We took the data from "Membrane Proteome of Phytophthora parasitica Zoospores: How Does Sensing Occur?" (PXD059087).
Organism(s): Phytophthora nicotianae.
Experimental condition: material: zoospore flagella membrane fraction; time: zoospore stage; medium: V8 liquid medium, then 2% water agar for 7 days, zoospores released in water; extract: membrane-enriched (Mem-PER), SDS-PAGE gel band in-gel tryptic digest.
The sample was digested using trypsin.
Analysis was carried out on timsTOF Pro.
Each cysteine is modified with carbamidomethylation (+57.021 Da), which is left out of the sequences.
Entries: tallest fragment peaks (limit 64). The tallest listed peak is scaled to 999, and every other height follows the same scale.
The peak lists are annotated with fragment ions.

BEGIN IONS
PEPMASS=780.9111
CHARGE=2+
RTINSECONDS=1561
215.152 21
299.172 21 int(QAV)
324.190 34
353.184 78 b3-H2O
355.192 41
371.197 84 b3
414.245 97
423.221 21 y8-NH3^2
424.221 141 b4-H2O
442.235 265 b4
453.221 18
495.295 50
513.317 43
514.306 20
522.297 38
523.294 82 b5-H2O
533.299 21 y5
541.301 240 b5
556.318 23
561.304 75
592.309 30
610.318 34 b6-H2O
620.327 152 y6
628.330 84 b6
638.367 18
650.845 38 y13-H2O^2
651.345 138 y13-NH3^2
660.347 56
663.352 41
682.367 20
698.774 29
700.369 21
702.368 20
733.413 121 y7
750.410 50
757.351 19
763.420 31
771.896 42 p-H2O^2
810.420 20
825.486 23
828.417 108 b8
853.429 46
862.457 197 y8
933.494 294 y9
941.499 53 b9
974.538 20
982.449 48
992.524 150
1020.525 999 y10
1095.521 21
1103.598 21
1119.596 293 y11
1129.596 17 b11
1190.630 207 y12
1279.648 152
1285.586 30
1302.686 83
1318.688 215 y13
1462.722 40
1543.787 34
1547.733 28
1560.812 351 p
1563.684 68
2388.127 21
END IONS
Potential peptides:
* ELQAVSAEISTDAVK, probability 0.99
Mods: none | Mass error: +2.2 ppm | Observed mass: 1559.808 Da